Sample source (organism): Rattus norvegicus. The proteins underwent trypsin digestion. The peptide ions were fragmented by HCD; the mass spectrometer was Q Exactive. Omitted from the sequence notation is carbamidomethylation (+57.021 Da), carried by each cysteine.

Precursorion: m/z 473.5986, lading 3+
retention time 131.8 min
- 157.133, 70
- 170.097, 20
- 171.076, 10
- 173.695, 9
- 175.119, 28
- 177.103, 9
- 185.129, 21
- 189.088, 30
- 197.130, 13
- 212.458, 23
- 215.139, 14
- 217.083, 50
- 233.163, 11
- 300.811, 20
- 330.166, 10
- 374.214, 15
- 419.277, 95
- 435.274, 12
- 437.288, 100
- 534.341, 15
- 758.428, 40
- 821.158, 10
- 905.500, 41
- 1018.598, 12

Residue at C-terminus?
R (arginine).

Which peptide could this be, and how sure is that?
ALSEIFSHVLFR
Confidence: secure, 99%

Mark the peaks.
157.133 = a2; 175.119 = y1; 185.129 = b2; 330.166 = internal LSE; 435.274 = y3; 534.341 = y4; 758.428 = y6; 905.500 = y7

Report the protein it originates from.
Phosphatidylinositol 3-kinase regulatory subunit alpha (Pik3r1, Q63787), residues 263 to 274.

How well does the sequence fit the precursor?
Referenced to the computed m/z of 473.5979, the error is +1.5 ppm.

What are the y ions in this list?
y1, y3, y4, y6 and y7.

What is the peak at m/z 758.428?
It is y6 at m/z 758.428: the last 6 residues (SHVLFR), charge 1+.